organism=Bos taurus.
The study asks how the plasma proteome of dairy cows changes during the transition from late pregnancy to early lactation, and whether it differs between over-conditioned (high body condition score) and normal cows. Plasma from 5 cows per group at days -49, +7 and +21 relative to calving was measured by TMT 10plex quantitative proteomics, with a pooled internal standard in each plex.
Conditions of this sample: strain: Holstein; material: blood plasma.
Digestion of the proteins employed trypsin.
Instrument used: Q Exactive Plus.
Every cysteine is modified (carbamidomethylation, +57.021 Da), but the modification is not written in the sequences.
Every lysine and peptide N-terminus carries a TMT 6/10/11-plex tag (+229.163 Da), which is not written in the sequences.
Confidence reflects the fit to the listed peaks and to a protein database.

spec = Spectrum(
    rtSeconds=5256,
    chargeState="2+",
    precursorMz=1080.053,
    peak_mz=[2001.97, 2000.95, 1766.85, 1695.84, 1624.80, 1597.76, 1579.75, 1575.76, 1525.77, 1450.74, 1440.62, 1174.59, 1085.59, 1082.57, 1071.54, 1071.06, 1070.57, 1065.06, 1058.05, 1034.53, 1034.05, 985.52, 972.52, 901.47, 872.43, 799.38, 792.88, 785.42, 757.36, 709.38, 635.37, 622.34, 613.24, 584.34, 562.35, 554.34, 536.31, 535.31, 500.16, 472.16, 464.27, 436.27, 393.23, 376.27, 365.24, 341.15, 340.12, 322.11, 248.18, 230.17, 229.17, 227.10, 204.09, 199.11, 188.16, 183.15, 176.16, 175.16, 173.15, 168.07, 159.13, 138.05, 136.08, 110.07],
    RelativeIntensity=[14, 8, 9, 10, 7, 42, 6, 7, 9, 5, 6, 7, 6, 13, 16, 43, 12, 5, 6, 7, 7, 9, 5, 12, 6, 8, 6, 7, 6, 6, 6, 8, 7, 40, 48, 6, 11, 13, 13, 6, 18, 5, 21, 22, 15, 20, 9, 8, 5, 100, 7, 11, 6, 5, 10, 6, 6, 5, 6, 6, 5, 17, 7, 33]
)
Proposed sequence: YAASSYLSLTSSDWK with a sodium ion in place of a proton (+21.982 Da); the site is not settled
Reliability: probable
Neutral mass: 2158.091 Da
Matched peaks:
230.17 → intact tag
562.35 → y2
1071.06 → precursor-H2O++
1597.76 → b13
376.27 → y1
393.23 → b1
464.27 → b2
1071.54 → precursor-NH3++
365.24 → a1
535.31 → b3
1695.84 → y13
1766.85 → y14
985.52 → b7
622.34 → b4
1624.80 → y12
136.08 → imm(Y)
1174.59 → y8
1579.75 → b13-H2O
709.38 → b5
872.43 → b6
436.27 → a2
1450.74 → y10